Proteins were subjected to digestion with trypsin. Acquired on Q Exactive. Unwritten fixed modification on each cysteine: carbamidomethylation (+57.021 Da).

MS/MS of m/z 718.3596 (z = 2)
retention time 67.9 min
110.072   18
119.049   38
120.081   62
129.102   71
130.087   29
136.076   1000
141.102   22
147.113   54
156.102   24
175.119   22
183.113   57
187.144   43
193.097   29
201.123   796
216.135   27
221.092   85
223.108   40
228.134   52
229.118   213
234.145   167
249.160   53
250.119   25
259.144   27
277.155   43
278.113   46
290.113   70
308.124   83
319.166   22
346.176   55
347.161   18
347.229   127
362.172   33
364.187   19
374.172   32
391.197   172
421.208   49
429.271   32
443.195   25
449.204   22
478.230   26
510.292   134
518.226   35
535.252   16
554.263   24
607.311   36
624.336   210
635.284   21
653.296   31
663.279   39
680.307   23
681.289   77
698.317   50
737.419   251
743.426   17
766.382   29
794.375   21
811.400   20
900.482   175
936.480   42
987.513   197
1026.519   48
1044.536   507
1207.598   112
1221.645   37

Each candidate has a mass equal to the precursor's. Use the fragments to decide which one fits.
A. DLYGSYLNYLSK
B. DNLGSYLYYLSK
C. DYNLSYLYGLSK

A fits best.

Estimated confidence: 99%
Identified fragments: Y immonium 136.076; a2 201.123; y9 1044.536; y6 737.419; b2 229.118; y5 624.336; y8 987.513; y7 900.482; int. YLN 391.197; y2 234.145; y4 510.292; y3 347.229; y10 1207.598; int. YG 221.092; int. YGS 308.124; b6-H2O 681.289; y1-H2O 129.102; int. YGS-H2O 290.113; y1 147.113; int. LY-CO 249.160; int. LN 228.134; a4 421.208; y9-H2O 1026.519; int. NY 278.113; int. LY 277.155; y5-NH3 607.311; b5-H2O 518.226; b3-H2O 374.172; int. YG-CO 193.097; y1-NH3 130.087; y2-H2O 216.135; int. SYLN 478.230; int. NY-CO 250.119; int. YLNY 554.263; b4 449.204; b7-H2O 794.375; a3 364.187